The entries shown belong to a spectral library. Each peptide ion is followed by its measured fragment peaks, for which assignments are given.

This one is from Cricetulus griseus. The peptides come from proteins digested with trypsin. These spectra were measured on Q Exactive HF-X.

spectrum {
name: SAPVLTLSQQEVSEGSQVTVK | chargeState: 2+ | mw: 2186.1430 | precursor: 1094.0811
m/z	Abund	label
169.134	0.283	internal-PV-CO
197.129	0.379	internal-PV
256.129	0.221	b3
310.213	0.344	internal-PVL
337.187	0.234	b4-H2O
347.229	0.355	y3
355.198	0.300	b4
393.250	0.316
411.261	0.180	internal-PVLT
450.271	0.210	b5-H2O
468.280	0.154	b5
483.234	0.132
533.308	0.230
551.320	0.278	b6-H2O
646.395	0.133
664.402	0.183	b7-H2O
701.399	0.180
718.411	0.355	y7
847.454	0.139	y8
934.485	0.549	y9
1015.543	0.202	y10-H2O
1033.555	0.237	y10
1034.557	0.248	y10 iso1
1162.596	0.221	y11
1163.597	0.299	y11 iso1
1273.637	0.126	y12-NH3
1274.630	0.137	y12-NH3 iso1
1290.654	0.181	y12
1291.656	0.327
1402.693	0.161
1418.710	0.132	y13
1419.715	0.238
1488.732	0.135	y14-NH3
1505.752	0.449	y14
1506.749	1.000
1618.837	0.150	y15
1619.834	0.378
1719.888	0.166	y16
1720.880	0.534
1833.972	0.179
}
Certainty: very high, 99%

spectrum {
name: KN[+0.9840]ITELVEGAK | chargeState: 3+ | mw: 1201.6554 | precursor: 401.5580
m/z	Abund	label
84.045	0.141	immonium E-H2O
84.081	0.326	immonium K-NH3
86.097	1.000	immonium L/I
102.055	0.278	immonium E
120.081	0.075
129.102	0.318	y1-H2O
130.065	0.205
130.086	0.140	y1-NH3
136.076	0.084
147.113	0.283	y1
154.050	0.089
169.086	0.078
175.119	0.138
185.165	0.078
201.124	0.086	y2-NH3
203.084	0.103
205.097	0.076
218.150	0.101	y2
229.119	0.074	internal-N[+0.9840]I
244.129	0.121	b2
269.092	0.272
275.171	0.397	y3
285.123	0.127
299.186	0.075
312.133	0.322
329.113	0.089
341.113	0.258
357.216	0.153	b3
358.140	0.399
386.204	0.307	y4-H2O
404.214	0.556	y4
418.996	0.095
440.251	0.180	b4-H2O
488.319	0.209
503.282	0.512	y5
569.293	0.123	b5-H2O
587.304	0.375	b5
601.403	0.153
616.367	0.181	y6
700.388	0.237	b6
}
Certainty: very high, 99%

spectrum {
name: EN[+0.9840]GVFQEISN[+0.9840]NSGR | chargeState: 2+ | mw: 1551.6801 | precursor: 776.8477
m/z	Abund	label
120.081	0.107	immonium F
129.103	0.048
136.076	0.045
175.120	0.061	y1
185.165	0.171
213.159	0.055
270.145	0.041
276.135	0.068	internal-FQ
279.134	1.000
284.087	0.051	b3-H2O
302.097	0.058	b3
337.150	0.057
355.161	0.282
373.172	0.098	a4
383.156	0.140	b4-H2O
401.166	0.043	b4
405.177	0.041	internal-FQE
433.216	0.117	y4
525.687	0.061
530.222	0.069	b5-H2O
538.694	0.048
539.191	0.052
548.250	0.064
632.309	0.068
635.275	0.310	y6
748.358	0.247	y7
859.390	0.040	y8-H2O
877.402	0.295	y8
906.470	0.044
907.479	0.059
988.446	0.096
1005.465	0.214
1006.340	0.044
1007.324	0.063
1020.561	0.067
1021.563	0.073
1077.408	0.065
1087.393	0.052
1105.407	0.151
1152.529	0.329	y10
}
Certainty: high, 95%